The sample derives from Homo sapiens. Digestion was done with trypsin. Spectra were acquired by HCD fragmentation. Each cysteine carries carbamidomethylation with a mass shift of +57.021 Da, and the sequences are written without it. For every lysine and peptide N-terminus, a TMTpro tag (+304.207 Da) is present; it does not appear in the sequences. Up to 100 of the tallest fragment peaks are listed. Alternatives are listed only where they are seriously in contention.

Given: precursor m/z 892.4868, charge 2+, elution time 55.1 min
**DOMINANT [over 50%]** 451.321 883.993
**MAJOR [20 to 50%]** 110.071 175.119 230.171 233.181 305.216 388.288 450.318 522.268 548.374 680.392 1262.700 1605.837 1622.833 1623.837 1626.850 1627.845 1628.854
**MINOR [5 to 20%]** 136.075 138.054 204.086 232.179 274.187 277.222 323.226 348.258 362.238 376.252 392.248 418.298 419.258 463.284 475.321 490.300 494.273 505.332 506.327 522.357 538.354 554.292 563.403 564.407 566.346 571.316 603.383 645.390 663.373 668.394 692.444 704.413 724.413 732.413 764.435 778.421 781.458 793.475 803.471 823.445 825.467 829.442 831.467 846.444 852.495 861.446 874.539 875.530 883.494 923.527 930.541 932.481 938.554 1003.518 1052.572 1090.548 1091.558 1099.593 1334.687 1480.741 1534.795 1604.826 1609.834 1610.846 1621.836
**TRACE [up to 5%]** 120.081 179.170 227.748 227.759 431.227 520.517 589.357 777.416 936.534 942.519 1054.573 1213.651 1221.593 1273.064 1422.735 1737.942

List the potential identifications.
GCPLEAAPLPAEVR [near certain]

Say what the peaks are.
{"175.12": "y1", "274.19": "y2", "305.22": "whole tag", "362.24": "b1", "494.27": "a2", "522.27": "b2", "554.29": "y5-17", "571.32": "y5", "732.41": "b4", "764.44": "y7-17", "781.46": "y7", "852.50": "y8", "861.45": "b5", "883.49": "p-18^2", "923.53": "y9", "932.48": "b6", "1003.52": "b7", "1052.57": "y10", "1213.65": "b9", "1262.70": "y12", "1422.74": "y13", "1609.83": "b13", "1610.85": "b13 iso1"}